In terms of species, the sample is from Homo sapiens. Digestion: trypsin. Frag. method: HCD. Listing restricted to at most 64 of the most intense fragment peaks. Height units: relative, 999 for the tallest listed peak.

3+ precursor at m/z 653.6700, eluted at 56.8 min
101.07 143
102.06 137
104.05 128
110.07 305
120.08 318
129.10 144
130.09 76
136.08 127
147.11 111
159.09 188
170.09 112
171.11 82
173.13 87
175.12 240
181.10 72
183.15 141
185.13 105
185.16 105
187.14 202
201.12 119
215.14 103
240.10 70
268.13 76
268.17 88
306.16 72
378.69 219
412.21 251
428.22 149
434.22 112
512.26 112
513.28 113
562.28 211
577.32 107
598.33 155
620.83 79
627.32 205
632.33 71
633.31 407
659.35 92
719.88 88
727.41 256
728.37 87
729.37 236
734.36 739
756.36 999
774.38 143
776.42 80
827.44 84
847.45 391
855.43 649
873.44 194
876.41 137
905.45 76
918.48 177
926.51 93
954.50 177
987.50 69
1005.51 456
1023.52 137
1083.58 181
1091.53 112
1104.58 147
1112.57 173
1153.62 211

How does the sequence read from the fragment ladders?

Since the precursor at m/z 653.6700 has charge 3+, its neutral mass is 1957.988 Da.

Here is the y series, read from the C-terminus and starting from water plus a proton (19.018):
y1 175.12: +156.10 = R
y2 306.16: +131.04 = M
y3 434.22: +128.06 = Q
y4 562.28: +128.06 = Q
y5 633.31: +71.03 = A
y6 734.36: +101.05 = T
y7 847.45: +113.09 = L/I
y8 918.48: +71.03 = A
y9 1005.51: +87.03 = S
y10 1104.58: +99.07 = V
What remains between the final y ion and the whole peptide (MH+)? 854.42 = residues not identified by this step

b ladder from the N-terminus, baseline proton = 1.007:
b(n) 513.28: +512.27 = residues not identified by this step
b(n) 627.32: +114.04 = N
b(n) 756.36: +129.04 = E
b(n) 855.43: +99.07 = V
b(n) 954.50: +99.07 = V
b(n) 1112.57: +158.07 = tentatively A + S, or G + T, order unknown

Partial sequence: {512.27}NEVVSALTAQQMR. L stands for leucine or isoleucine, which have the same mass.

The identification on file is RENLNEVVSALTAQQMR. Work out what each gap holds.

RENL accounts for the 512.27 gap (calc. 512.271).
The peptide's calculated mass is 1958.000 Da.

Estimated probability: 90%
Matched peaks:
  101.07 immonium Q
  102.06 immonium E
  104.05 immonium M
  175.12 y1+
  185.13 internal-AL
  187.14 internal-LT-CO
  215.14 internal-LT
  306.16 y2+
  378.69 b6++
  428.22 b7++
  434.22 y3+
  512.26 b9-H2O++
  513.28 b4+
  562.28 y4+
  627.32 b5+
  633.31 y5+
  728.37 a6+
  734.36 y6+
  756.36 b6+
  827.44 b15++
  847.45 y7+
  855.43 b7+
  918.48 y8+
  926.51 a8+
  954.50 b8+
  987.50 y9-H2O+
  1005.51 y9+
  1023.52 b9-H2O+
  1104.58 y10+
  1112.57 b10+